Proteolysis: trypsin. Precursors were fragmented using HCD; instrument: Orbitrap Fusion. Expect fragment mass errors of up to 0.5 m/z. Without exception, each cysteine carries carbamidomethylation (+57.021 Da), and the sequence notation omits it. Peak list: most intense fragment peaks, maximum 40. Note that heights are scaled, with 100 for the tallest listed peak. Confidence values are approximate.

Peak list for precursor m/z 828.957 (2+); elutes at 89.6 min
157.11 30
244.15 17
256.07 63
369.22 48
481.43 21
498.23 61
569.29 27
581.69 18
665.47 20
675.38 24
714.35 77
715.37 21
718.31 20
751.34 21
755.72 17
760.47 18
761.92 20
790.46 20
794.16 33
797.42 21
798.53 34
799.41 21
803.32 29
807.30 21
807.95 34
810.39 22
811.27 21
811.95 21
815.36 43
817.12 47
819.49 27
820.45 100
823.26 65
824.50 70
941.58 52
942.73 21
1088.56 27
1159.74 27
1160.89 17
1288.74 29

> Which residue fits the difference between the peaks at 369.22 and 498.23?
Taking the difference yields 129.01, in agreement with glutamate (E), residue mass 129.04.

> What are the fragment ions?
y6 (714.35); y8 (941.58); y9 (1088.56); y10 (1159.74); y11 (1288.74); y13²⁺ (751.34); b1 (157.11); b2 (256.07); b3 (369.22); b4 (498.23); b5 (569.29); y7-NH3 (810.39); y6 M+1 (715.37); y8 M+1 (942.73); y10 M+1 (1160.89)

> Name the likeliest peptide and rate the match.
[Carbamyl]-LVIEAFNLPENAKR, 0.85